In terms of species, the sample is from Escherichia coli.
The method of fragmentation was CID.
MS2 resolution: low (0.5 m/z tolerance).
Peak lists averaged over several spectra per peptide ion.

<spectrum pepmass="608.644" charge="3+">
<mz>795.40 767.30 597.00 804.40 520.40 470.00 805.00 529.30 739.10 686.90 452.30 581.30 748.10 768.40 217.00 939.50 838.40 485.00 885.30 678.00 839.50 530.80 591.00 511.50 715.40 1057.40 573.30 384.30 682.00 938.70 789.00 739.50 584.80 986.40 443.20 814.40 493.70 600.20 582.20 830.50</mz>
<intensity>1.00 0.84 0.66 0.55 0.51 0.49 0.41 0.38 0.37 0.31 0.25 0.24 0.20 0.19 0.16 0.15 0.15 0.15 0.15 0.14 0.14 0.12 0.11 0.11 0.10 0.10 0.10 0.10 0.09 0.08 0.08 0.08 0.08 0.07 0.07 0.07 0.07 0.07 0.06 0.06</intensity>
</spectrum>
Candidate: SELNEKLATAWEGFTK (99%)
Mods: none; Chemical formula: C82H126N20O27; Cleavages seen: 11 of 15; Organism: Escherichia coli; Stretches of unproven order: S1-E2, N4-E5, K6-L7, T15-K16
Ions assigned: 217.00 b2, 384.30 y6^2, 443.20 b8^2, 452.30 y4, 470.00 y8^2, 485.00 b9-H2O^2, 493.70 b9^2, 520.40 b10-H2O^2, 529.30 b10^2, 573.30 b5, 581.30 y5, 582.20 y5+i, 678.00 b12-H2O^2, 682.00 y12-H2O^2, 686.90 b12^2, 715.40 b13^2, 739.10 y13-H2O^2, 748.10 y13^2, 767.30 y6, 768.40 y6+i, 789.00 b14^2, 804.40 y14^2, 814.40 b7, 830.50 b15-H2O^2, 838.40 y7, 885.30 b8, 939.50 y8, 986.40 b9, 1057.40 b10